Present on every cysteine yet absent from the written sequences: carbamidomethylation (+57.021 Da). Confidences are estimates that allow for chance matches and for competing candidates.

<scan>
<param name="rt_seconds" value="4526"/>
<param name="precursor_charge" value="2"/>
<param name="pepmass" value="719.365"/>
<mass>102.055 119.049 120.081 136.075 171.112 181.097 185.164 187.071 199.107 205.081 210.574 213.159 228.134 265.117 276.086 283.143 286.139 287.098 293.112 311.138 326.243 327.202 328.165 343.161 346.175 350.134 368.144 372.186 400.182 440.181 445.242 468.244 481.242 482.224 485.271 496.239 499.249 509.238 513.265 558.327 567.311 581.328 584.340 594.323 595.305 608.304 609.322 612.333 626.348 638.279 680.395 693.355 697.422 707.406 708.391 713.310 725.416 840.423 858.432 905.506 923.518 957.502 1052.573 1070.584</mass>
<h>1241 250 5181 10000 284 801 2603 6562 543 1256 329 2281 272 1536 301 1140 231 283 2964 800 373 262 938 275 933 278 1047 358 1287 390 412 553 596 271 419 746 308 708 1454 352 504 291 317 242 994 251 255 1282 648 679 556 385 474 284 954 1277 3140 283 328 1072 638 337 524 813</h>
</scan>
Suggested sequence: VILGDNLPTFYEG
ID confidence: 0.99
Alternative assignments: nothing close
Modified residues: none
Molecular formula: C67H100N14O21
Matched intensity: 84%
Backbone bonds with an ion: 7 of 12
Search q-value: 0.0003
Measured neutral mass: 1436.715 Da
Ions assigned:
* 136.08 = imm Y
* 187.07 = y2-18
* 120.08 = imm F
* 725.42 = b7
* 293.11 = internal YE
* 185.16 = a2
* 213.16 = b2
* 265.12 = internal YE-28
* 400.18 = internal LGDN
* 612.33 = b6
* 713.31 = y6
* 205.08 = y2
* 102.06 = imm E
* 283.14 = internal FY-28
* 905.51 = b9-18
* 368.14 = y3
* 595.31 = b6-17
* 708.39 = b7-17
* 328.17 = internal PTF-18
* 346.18 = internal PTF
* 1070.58 = b10
* 181.10 = internal PT-18
* 311.14 = internal FY
* 509.24 = internal PTFY
* 638.28 = internal PTFYE
* 923.52 = b9
* 199.11 = internal PT
* 1052.57 = b10-18
* 697.42 = a7
* 440.18 = internal FYE
* 326.24 = b3
* 584.34 = a6
* 171.11 = internal LG
* 707.41 = b7-18
* 287.10 = internal GDN
* 350.13 = y3-18
* 343.16 = internal DNL
* 228.13 = internal NL
* 594.32 = b6-18
* 286.14 = internal LGD

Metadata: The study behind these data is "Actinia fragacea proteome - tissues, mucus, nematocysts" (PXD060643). Derived from Actinia fragacea. Conditions of this sample: material: nematocysts; extract: SDT buffer protein extract, trypsin digest. Peptides were generated by digestion with trypsin. Recorded on Q Exactive HF.